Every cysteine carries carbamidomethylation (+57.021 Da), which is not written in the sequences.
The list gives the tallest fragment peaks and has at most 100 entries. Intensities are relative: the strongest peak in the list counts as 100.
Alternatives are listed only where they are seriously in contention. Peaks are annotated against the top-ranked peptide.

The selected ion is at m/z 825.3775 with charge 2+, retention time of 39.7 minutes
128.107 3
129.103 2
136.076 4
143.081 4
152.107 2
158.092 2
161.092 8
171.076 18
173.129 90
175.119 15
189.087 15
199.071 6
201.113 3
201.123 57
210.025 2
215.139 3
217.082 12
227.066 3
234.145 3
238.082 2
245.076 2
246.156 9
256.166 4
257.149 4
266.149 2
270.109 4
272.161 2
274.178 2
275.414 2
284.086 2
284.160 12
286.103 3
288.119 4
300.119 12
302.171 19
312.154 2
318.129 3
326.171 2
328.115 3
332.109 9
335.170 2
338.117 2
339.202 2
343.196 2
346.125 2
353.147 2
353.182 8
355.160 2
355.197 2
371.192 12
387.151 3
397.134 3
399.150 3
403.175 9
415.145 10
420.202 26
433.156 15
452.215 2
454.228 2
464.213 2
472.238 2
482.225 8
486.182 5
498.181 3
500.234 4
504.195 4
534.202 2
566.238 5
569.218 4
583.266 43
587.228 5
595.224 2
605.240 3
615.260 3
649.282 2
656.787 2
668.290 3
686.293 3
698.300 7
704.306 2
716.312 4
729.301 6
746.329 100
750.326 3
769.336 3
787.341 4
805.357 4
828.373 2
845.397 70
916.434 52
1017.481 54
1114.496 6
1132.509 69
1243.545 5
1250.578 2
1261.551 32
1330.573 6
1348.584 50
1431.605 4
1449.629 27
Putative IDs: no peptide assigned
Neutral mass: 1648.740 Da

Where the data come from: The sample comes from Homo sapiens. Protease used: trypsin. Spectra were acquired by HCD fragmentation; the instrument was Q Exactive HF.